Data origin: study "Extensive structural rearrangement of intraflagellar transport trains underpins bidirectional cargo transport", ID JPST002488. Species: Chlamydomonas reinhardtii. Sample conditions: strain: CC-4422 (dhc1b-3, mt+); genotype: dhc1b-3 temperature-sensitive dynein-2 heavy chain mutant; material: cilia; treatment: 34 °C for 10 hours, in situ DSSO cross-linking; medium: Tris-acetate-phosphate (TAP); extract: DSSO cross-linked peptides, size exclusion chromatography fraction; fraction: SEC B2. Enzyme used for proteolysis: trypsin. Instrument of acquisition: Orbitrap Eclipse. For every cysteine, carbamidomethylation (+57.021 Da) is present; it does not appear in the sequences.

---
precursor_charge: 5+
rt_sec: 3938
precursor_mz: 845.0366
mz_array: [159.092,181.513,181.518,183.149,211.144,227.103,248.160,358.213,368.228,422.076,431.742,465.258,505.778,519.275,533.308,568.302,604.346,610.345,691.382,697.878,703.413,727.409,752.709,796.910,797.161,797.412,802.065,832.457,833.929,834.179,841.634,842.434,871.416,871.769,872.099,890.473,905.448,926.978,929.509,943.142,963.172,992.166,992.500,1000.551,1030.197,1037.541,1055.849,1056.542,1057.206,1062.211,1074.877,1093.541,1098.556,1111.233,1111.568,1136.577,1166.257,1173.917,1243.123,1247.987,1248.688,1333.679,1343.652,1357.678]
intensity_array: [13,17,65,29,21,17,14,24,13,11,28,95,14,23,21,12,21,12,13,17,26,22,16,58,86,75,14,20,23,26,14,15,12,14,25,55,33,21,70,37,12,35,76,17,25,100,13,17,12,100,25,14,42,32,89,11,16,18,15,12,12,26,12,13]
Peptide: KLGVQNSYFPLFITEDVLNTEKDHVEGFAPEVAWVTK
Confidence: 0.90
Modified residues: none
Chemical formula: C196H294N46O58
Backbone bonds with an ion: 16 of 36
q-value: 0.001
Observed mass: 4220.147 Da
Order taken from the database: K1-S7, P10-L11, E15-D16, V17-V25, E26-F28, W34-V35, T36-K37
Peak identities:
W immonium 159.092
PL-CO internal 183.149
PL internal 211.144
PE internal 227.103
y2 248.160
FPL internal 358.213
y8++ 465.258
b9++ 519.275
y4 533.308
y5 604.346
b12++ 697.878
y6 703.413
b7 727.409
y7 832.457
precursor-NH3^5 841.634
y23+++ 871.769
y23+++ isotope 872.099
b8 890.473
y24+++ 905.448
b16++ 926.978
y8 929.509
y25+++ 943.142
y26+++ 992.166
y26+++ isotope 992.500
y9 1000.551
b9 1037.541
y28+++ 1062.211
y29+++ 1111.233
y29+++ isotope 1111.568
y12 1333.679
y24++ 1357.678